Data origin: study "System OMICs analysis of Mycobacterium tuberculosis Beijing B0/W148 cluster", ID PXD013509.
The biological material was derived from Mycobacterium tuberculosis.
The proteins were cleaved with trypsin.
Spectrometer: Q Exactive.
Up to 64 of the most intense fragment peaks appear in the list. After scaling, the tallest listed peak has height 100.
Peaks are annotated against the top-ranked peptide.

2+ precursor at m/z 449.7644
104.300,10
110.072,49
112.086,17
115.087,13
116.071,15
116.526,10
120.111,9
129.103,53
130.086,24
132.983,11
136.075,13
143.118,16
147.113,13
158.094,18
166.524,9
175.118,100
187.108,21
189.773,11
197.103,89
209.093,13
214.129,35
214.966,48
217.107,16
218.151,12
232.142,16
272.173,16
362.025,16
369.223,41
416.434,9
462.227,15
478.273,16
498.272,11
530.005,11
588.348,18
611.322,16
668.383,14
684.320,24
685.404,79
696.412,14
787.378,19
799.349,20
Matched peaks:
175.118,y1+ +R
588.348,y5+
685.404,y6+ +P
214.129,b2+ +GR
611.322,b6+
158.094,y1-NH3+
668.383,y6-NH3+
197.103,b2-NH3+
112.086,R-NH3 immonium
Candidate peptides:
1) GRPTAQLR	high
Chemical formula: C37H67N15O11
Backbone bonds with an ion: 4 of 7
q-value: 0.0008
From protein: (2E,6E)-farnesyl diphosphate synthase (idsA2, O53507)
Protein's organism: Mycobacterium tuberculosis
Precursor neutral mass: 897.514 Da